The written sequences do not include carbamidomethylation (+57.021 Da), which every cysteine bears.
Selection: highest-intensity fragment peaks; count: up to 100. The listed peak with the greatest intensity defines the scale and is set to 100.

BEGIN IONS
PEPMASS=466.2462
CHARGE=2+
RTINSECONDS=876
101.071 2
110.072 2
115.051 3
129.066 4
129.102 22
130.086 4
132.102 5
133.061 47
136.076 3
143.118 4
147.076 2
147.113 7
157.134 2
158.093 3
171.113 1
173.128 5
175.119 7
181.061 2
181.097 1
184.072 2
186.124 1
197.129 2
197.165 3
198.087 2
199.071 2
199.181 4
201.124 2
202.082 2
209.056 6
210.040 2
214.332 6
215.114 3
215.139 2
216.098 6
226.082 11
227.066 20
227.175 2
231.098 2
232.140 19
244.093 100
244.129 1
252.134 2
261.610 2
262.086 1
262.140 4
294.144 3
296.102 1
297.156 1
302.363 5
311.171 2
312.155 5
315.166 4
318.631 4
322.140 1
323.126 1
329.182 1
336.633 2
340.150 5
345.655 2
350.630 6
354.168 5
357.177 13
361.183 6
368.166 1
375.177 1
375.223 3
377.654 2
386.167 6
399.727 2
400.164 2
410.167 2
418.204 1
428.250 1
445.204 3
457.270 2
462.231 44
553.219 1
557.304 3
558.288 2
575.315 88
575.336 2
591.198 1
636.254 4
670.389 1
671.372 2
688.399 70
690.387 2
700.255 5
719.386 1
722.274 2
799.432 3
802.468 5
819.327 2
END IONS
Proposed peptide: DQIITEGR (very strong)
Chemical formula: C38H66N12O15
Mass error: +0.8 ppm
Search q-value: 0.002
Protein: Protein HflK (hflK, A0A378K252)
Protein positions: 179-186
Observed mass: 930.478 Da
Peptide ends: one end was not made by the enzyme
Stretches of unproven order: D1-Q2
Assignments: 101.071 imm(Q), 158.093 y1-NH3, 175.119 y1, 197.129 int(IT-H2O), 199.181 int(II-CO), 215.114 y2-NH3, 215.139 int(IT), 216.098 a2, 226.082 b2-H2O, 227.066 b2-NH3, 227.175 int(II), 231.098 int(TE), 232.140 y2, 244.093 b2, 329.182 a3, 340.150 b3-NH3, 357.177 b3, 361.183 y3, 399.727 y7-H2O²⁺, 445.204 y4-NH3, 462.231 y4, 557.304 y5-H2O, 558.288 y5-NH3, 575.315 y5, 670.389 y6-H2O, 671.372 y6-NH3, 688.399 y6, 799.432 y7-NH3

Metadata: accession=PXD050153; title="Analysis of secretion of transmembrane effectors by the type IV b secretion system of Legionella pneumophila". Sample origin: Legionella pneumophila. The peptides come from proteins digested with trypsin. The mass spectrometer used was Q Exactive, with HCD as the fragmentation method.